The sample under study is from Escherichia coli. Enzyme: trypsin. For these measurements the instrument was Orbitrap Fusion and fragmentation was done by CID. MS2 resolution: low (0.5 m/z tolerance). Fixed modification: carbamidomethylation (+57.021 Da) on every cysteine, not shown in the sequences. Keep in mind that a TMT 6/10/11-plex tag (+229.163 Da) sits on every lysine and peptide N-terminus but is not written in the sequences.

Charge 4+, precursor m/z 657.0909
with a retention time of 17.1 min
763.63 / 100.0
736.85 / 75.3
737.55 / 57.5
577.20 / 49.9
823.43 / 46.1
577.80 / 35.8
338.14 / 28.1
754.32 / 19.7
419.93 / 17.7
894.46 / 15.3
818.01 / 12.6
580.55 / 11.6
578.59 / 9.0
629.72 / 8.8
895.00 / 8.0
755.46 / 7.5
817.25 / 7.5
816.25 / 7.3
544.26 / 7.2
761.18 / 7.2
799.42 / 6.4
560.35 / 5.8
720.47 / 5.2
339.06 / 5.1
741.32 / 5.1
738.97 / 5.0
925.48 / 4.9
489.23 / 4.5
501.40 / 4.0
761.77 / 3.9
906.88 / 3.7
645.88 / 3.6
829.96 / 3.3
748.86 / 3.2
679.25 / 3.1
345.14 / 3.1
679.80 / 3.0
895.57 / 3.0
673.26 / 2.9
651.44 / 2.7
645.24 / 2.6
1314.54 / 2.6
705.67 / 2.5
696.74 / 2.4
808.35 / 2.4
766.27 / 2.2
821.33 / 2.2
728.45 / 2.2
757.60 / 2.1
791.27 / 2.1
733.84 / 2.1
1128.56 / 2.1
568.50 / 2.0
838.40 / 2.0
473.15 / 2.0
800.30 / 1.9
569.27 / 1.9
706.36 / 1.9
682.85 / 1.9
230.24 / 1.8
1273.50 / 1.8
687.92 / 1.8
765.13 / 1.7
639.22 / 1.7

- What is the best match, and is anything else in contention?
    DQAEKEVVDWETRNEYR (confidence 0.99)

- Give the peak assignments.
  {"b15(3+)": 763.63, "b9(2+)": 736.85, "y8(2+)": 577.20, "y2": 338.14, "y6(2+)": 419.93, "b11(2+)": 894.46, "b16(3+)": 818.01, "b6(2+)": 580.55, "b7(2+)": 629.72, "b3": 544.26, "b10(2+)": 829.96, "b1": 345.14, "b4": 673.26, "y11(2+)": 733.84, "y6": 838.40, "b2": 473.15}

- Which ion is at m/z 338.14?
  Ion: y2. m/z: 338.14. Corresponds to the last 2 residues (YR), charge 1+.

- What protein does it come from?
  UPF0337 protein YjbJ (yjbJ, P68207), residues 52 to 68.

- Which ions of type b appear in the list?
  b1, b2, b3, b4, b6, b7, b9, b10, b11, b15 and b16.